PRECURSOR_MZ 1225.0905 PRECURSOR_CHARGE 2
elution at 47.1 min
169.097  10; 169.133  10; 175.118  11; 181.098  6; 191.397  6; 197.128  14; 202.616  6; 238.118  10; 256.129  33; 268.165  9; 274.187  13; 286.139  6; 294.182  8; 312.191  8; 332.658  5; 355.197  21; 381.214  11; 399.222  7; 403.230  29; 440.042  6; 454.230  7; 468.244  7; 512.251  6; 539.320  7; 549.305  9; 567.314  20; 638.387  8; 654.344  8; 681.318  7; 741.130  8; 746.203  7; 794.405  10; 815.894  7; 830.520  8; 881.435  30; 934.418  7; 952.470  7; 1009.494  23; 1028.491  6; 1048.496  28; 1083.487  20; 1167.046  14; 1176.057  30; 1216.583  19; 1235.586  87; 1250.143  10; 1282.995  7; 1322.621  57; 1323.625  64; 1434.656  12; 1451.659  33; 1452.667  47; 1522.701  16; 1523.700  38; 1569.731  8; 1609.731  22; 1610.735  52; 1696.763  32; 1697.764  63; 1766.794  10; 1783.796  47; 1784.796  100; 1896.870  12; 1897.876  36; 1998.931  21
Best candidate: VPASPTLSSSAESPEGASLYDEVR
Confidence: secure, 99%
Molecular formula: C104H165N27O41
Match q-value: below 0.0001
Protein: Transcription factor SOX-11 (SOX11, P35716)
Measured neutral mass: 2448.166 Da
Order taken from the database: V1-P2, P5-T6, P14-E15, Y20-D21
Explained peaks:
169.097: internal PA
169.133: a2
175.118: y1
197.128: b2
238.118: internal PAS-H2O
256.129: internal PAS
268.165: b3
274.187: y2
286.139: internal SPT
294.182: internal PTL-H2O
312.191: internal PTL
355.197: b4
399.222: internal SPTL
403.230: y3
454.230: internal PASPT
567.314: internal PASPTL
681.318: y5
794.405: y6
881.435: y7
952.470: y8
1009.494: y9
1167.046: y23-NH3(2+)
1216.583: parent-NH3(2+)
1235.586: y11
1322.621: y12
1323.625: y12 isotope
1451.659: y13
1452.667: y13 isotope
1522.701: y14
1609.731: y15
1696.763: y16
1697.764: y16 isotope
1783.796: y17
1784.796: y17 isotope
1896.870: y18

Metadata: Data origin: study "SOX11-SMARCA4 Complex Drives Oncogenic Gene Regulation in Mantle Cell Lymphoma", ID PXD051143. The sample material stems from Homo sapiens. Conditions of this sample: strain: JVM2; material: nuclear protein extract; genotype: BioID2-SOX11 fusion; treatment: doxycycline 0.1 ug/mL and biotin 50 uM; time: 24 h; extract: streptavidin pull-down of biotinylated proteins. Digestion: trypsin. Acquired on Orbitrap Fusion Lumos with HCD.